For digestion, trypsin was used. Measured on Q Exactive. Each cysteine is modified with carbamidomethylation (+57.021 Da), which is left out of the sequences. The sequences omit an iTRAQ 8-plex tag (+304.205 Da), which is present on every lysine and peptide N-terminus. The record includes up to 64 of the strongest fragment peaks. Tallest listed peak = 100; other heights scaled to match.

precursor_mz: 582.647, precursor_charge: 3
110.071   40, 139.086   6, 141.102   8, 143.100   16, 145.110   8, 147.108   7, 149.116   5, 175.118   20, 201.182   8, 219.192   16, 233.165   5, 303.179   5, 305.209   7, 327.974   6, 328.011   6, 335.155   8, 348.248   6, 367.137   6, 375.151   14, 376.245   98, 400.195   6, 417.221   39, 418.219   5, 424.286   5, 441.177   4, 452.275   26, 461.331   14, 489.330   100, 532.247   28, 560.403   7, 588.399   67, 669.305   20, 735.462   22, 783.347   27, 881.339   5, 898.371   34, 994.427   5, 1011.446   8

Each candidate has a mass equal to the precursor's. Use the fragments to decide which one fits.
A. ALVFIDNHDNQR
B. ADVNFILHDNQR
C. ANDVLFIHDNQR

Choice A, ALVFIDNHDNQR.

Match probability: 99%
Peak identities: 175.118 -> y1 | 303.179 -> y2 | 417.221 -> y3 | 532.247 -> y4 | 669.305 -> y5 | 335.155 -> y5++ | 783.347 -> y6 | 898.371 -> y7 | 1011.446 -> y8 | 376.245 -> b1 | 489.330 -> b2 | 588.399 -> b3 | 735.462 -> b4 | 400.195 -> y3-NH3 | 881.339 -> y7-NH3 | 441.177 -> y7-NH3++ | 994.427 -> y8-NH3 | 348.248 -> a1 | 461.331 -> a2 | 560.403 -> a3 | 367.137 -> internal-DNH | 110.071 -> immonium H | 305.209 -> intact tag